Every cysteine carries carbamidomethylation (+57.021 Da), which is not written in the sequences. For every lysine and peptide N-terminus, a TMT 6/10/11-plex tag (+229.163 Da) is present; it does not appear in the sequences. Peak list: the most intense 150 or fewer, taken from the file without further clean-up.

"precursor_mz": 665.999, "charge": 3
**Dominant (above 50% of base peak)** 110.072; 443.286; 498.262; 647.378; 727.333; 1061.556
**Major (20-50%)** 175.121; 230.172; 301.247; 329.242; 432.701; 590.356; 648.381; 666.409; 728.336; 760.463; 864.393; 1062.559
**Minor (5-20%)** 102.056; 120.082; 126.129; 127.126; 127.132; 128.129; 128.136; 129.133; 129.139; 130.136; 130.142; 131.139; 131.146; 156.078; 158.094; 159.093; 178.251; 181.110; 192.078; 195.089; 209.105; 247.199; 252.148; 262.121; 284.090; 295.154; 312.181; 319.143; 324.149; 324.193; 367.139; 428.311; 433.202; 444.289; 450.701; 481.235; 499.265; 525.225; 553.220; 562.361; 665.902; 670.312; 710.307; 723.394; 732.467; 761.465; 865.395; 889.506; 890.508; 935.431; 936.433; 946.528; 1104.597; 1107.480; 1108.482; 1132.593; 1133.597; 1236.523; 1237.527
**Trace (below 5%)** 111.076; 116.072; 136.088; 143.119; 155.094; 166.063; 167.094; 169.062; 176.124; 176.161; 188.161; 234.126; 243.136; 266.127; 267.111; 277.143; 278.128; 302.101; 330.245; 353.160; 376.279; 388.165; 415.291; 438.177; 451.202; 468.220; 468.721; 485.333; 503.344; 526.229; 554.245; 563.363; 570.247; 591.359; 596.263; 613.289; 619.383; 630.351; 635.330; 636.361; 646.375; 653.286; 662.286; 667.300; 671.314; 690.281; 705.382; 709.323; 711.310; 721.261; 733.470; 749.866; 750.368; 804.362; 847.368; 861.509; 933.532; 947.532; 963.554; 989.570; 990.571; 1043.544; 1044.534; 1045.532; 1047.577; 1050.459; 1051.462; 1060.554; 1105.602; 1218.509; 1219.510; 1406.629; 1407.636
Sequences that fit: {"VNFGIEGDAHGGDWHR": "near certain, 99%"}
Monoisotopic mass: 1994.9550 Da
Protein: MOSC domain containing protein (Dhaf_1402, B8FNT3)
Protein positions: 27-42
Protein's organism: Desulfitobacterium hafniense
Measured neutral mass: 1994.975 Da
Stretches of unproven order: none
Peak annotations:
- imm E, 102.06
- imm H, 110.07
- imm H M+1, 111.08
- imm F, 120.08
- reporter, 126.13
- reporter, 127.13
- reporter, 127.13
- reporter, 128.13
- reporter, 128.14
- reporter, 129.13
- reporter, 129.14
- reporter, 130.14
- reporter, 130.14
- reporter, 131.14
- reporter, 131.15
- y1-NH3, 158.09
- imm W, 159.09
- int HG-CO, 167.09
- y1, 175.12
- y1 M+1, 176.12
- int AH-CO, 181.11
- int HG, 195.09
- int AH, 209.11
- tag ion, 230.17
- int NF-CO, 234.13
- int IE, 243.14
- int NF, 262.12
- int AHG, 266.13
- int EGD-H2O, 284.09
- y2-NH3, 295.15
- a1, 301.25
- int EGD, 302.10
- y2, 312.18
- int NFG, 319.14
- int WH, 324.15
- b1, 329.24
- b1 M+1, 330.25
- int HGGD, 367.14
- a2, 415.29
- y7(2+), 432.70
- y7(2+) M+1, 433.20
- b2, 443.29
- b2 M+1, 444.29
- y8(2+), 468.22
- y8(2+) M+1, 468.72
- y3-NH3, 481.24
- y3, 498.26
- y3 M+1, 499.27
- y10(2+), 554.25
- a3, 562.36
- a3 M+1, 563.36
- b3, 590.36
- b3 M+1, 591.36
- y4-NH3, 596.26
- y4, 613.29
- a4, 619.38
- b4-NH3, 630.35
- b10(2+), 635.33
- b4, 647.38
- b4 M+1, 648.38
- y5-NH3, 653.29
- y5, 670.31
- y5 M+1, 671.31
- y6-H2O, 709.32
- y6-NH3, 710.31
- y6-NH3 M+1, 711.31
- y6, 727.33
- y6 M+1, 728.34
- a5, 732.47
- a5 M+1, 733.47
- b13(2+), 749.87
- b13(2+) M+1, 750.37
- b5, 760.46
- b5 M+1, 761.47
- y7-NH3, 847.37
- a6, 861.51
- y7, 864.39
- y7 M+1, 865.40
- b6, 889.51
- b6 M+1, 890.51
- y8, 935.43
- y8 M+1, 936.43
- b7, 946.53
- b7 M+1, 947.53
- b8-H2O, 1043.54
- b8-NH3, 1044.53
- b8-NH3 M+1, 1045.53
- y9, 1050.46
- y9 M+1, 1051.46
- b8, 1061.56
- b8 M+1, 1062.56
- a9, 1104.60
- a9 M+1, 1105.60
- y10, 1107.48
- y10 M+1, 1108.48
- b9, 1132.59
- b9 M+1, 1133.60
- y11-H2O, 1218.51
- y11-H2O M+1, 1219.51
- y11, 1236.52
- y11 M+1, 1237.53
- y13, 1406.63
- y13 M+1, 1407.64

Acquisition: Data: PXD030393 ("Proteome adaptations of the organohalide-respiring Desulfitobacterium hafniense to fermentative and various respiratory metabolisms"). The sample was prepared from Desulfitobacterium hafniense DCB-2. The proteins had been digested by trypsin. Fragment spectra were generated by HCD and measured on Orbitrap Fusion Lumos.